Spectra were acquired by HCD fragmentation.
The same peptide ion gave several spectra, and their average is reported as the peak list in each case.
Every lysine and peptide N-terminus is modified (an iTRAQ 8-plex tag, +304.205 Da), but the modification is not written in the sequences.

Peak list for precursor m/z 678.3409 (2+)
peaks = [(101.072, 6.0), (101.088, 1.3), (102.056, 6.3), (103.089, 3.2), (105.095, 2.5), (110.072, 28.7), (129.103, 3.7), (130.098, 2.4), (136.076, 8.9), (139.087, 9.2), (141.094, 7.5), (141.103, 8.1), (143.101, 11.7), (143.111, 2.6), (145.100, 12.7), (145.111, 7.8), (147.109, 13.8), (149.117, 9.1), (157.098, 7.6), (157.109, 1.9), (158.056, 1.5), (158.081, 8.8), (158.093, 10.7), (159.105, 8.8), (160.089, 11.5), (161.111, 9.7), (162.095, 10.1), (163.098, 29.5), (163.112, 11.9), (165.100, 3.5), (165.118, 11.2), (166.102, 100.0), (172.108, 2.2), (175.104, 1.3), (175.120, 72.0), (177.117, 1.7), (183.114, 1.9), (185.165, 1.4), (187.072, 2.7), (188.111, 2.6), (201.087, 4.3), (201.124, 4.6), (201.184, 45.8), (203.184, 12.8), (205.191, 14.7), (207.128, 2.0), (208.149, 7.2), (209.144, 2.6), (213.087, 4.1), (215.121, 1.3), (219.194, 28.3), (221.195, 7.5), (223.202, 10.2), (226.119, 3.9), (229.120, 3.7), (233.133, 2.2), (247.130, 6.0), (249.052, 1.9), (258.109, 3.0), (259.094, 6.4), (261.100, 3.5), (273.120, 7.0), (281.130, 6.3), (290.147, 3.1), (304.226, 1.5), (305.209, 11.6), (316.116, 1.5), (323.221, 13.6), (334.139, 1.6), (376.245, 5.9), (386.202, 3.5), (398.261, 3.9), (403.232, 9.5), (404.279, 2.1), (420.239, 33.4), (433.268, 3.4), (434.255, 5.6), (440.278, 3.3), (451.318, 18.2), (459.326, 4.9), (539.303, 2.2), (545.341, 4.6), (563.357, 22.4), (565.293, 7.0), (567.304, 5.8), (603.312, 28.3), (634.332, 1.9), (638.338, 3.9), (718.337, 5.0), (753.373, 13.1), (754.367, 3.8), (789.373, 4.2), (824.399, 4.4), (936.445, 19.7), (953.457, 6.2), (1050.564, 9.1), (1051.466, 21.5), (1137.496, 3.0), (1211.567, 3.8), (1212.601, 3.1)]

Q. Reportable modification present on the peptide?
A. Negative.

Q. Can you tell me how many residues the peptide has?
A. 9 amino acid residues.

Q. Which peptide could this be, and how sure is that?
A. DFADAELDR
Assignment confidence: 99%

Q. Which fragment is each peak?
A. 102.056 -> imm E, 157.109 -> y1-H2O, 158.093 -> y1-NH3, 175.120 -> y1, 258.109 -> ADA internal, 273.120 -> y2-NH3, 290.147 -> y2, 305.209 -> whole tag, 316.116 -> DAE internal, 334.139 -> FAD internal, 386.202 -> y3-NH3, 403.232 -> y3, 420.239 -> b1, 539.303 -> a2, 567.304 -> b2, 603.312 -> y5, 638.338 -> b3, 718.337 -> y6, 753.373 -> b4, 754.367 -> b4 isotope, 789.373 -> y7, 824.399 -> b5, 936.445 -> y8, 953.457 -> b6

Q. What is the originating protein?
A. Ribonuclease G (rng, P0A9J0), residues 222 to 230.

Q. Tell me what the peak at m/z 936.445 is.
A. The identity of the m/z 936.445 peak is y8: the last 8 residues (FADAELDR), charge 1+.

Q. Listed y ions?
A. y1, y2, y3, y5, y6, y7 and y8.

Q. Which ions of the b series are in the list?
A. b1, b2, b3, b4, b5 and b6.